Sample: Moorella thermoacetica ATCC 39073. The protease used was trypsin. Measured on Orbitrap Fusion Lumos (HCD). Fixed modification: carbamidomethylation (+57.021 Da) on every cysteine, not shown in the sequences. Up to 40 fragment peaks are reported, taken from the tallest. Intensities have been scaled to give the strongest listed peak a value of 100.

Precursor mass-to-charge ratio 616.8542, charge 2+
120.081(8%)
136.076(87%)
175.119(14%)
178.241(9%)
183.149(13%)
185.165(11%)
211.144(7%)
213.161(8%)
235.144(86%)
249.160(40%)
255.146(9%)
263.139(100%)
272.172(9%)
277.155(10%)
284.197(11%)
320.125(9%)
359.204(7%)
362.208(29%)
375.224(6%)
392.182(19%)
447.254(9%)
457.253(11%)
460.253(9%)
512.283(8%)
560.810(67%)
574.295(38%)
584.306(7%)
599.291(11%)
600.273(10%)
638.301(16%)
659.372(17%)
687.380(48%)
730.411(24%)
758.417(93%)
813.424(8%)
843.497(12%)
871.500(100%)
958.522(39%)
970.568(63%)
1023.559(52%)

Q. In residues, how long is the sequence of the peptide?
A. Residue count: 11.

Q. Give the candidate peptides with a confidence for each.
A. VYVLAINTSPR
Estimated confidence: 99%

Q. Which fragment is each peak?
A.
- 136.076: imm. Y
- 175.119: y1
- 185.165: int VL-28
- 213.161: int VL
- 235.144: a2
- 255.146: y2-17
- 263.139: b2
- 272.172: y2
- 284.197: int VLA
- 359.204: y3
- 362.208: b3
- 460.253: y4
- 574.295: y5
- 687.380: y6
- 758.417: y7
- 871.500: y8
- 970.568: y9
Looks chimeric with: YLDLAGQVVEK, 2+, precursor 617.83. Ions: b2 277.155, y3 375.224, b3 392.182, y6 659.372, y7 730.411, y8 843.497, y9 958.522